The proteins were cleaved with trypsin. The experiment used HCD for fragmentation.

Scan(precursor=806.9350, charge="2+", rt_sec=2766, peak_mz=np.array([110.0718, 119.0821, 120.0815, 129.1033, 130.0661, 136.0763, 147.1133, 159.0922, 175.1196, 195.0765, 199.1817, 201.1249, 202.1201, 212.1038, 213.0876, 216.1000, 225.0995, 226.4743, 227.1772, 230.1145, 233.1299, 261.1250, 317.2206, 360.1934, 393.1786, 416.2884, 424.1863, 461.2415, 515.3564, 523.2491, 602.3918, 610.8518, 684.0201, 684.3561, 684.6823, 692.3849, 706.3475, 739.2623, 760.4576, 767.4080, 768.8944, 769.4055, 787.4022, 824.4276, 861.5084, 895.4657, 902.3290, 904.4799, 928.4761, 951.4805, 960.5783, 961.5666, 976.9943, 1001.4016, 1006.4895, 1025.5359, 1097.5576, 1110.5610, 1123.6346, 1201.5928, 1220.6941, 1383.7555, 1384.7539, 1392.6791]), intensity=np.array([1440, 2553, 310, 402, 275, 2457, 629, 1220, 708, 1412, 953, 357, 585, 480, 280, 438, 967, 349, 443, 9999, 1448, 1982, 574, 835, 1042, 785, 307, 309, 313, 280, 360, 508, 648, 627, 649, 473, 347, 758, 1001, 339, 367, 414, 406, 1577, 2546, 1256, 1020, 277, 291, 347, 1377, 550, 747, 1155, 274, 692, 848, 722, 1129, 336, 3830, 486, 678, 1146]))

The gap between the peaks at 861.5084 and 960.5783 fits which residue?
The distance between the peaks is 99.0699, which fits the residue mass of valine (V), 99.0684.

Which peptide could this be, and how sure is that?
1. TQYPYVTGTSVVGIK, very strong

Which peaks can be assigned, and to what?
{"147.1133": "y1", "317.2206": "y3", "416.2884": "y4", "515.3564": "y5", "602.3918": "y6", "760.4576": "y8", "861.5084": "y9", "960.5783": "y10", "1123.6346": "y11", "1220.6941": "y12", "610.8518": "y12 2+", "1383.7555": "y13", "692.3849": "y13 2+", "230.1145": "b2", "393.1786": "b3", "129.1033": "y1-H2O", "212.1038": "b2-H2O", "213.0876": "b2-NH3", "202.1201": "a2", "201.1249": "internal VT", "233.1299": "internal YP-CO", "261.1250": "internal YP", "360.1934": "internal PYV", "424.1863": "internal YPY", "461.2415": "internal PYVT", "136.0763": "imm Y", "1384.7539": "y13 isotope"}

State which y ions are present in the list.
y1, y3, y4, y5, y6, y8, y9, y10, y11, y12 and y13.

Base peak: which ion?
Ion b2 is the peak at m/z 230.1145: the first 2 residues (TQ), charge 1+.